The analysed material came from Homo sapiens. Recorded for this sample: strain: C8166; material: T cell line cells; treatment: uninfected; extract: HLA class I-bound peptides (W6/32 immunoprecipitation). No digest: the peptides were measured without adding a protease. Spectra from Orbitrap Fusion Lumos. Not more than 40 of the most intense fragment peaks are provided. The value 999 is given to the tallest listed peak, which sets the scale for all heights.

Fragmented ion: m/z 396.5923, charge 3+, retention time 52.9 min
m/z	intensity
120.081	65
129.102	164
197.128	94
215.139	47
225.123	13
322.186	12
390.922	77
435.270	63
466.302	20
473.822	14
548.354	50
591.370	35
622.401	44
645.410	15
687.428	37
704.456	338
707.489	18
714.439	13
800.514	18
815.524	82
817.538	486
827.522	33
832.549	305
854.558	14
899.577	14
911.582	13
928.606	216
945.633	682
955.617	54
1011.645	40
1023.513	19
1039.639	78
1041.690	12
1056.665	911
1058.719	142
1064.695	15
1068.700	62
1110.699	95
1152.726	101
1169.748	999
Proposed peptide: ELKLRIFRL, probability 98%
Chemical formula: C56H98N16O12
Calculated mass: 1186.7550 Da
Explained intensity: 58%
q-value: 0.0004
Source protein: F-box only protein 7 (FBXO7, Q9Y3I1)
Protein positions: 338-346
Measured neutral mass: 1186.755 Da
Fragment ions: 120.081 = immonium F, 215.139 = a2, 225.123 = b2-18, 435.270 = y3, 466.302 = b4-18, 548.354 = y4, 622.401 = b5-18, 687.428 = y5-17, 704.456 = y5, 800.514 = y6-17, 817.538 = y6, 928.606 = y7-17, 945.633 = y7, 1039.639 = b8-17, 1041.690 = y8-17, 1056.665 = b8, 1058.719 = y8